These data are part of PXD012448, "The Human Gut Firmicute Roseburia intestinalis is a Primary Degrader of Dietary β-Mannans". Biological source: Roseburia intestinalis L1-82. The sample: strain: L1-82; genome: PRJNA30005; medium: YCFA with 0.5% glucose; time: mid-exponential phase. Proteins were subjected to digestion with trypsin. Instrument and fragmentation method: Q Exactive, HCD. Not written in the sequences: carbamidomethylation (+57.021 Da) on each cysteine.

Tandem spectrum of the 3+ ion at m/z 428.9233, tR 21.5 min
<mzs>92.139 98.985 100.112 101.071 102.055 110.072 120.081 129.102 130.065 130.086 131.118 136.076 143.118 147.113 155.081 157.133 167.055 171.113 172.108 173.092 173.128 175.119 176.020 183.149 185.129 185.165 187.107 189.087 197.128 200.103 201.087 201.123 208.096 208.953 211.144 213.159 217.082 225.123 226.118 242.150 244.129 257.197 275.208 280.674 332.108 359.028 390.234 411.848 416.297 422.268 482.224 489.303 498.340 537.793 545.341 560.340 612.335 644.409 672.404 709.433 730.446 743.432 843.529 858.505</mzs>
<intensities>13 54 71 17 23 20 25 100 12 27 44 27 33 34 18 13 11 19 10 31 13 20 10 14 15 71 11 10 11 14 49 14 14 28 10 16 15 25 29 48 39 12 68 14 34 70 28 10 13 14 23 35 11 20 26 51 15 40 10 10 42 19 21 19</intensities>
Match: LQAELGLAVDKK (99%)
Modifications: none
Chemical formula: C57H101N15O18
Monoisotopic mass: 1283.7449 Da
Share of listed intensity explained: 35%
Cleavages seen: 9 of 11
Residues the ladder does not order: L1-Q2, A3-E4
Peak identities: y1-H2O 129.102, y2 275.208, y5 560.340, b2 242.150, y7 730.446, y4 489.303, y1 147.113, y3 390.234, y1-NH3 130.086, b2-NH3 225.123, imm(E) 102.055, y8 843.529, imm(Q) 101.071, b6 612.335, y8 2+ 422.268, y5 2+ 280.674, y2-H2O 257.197, y3-NH3 2+ 187.107
Likely co-fragmented peptide: LVTDDVVEIRK [z=3] - b2 213.159, y3 416.297, y4 545.341, y5 644.409, y7 858.505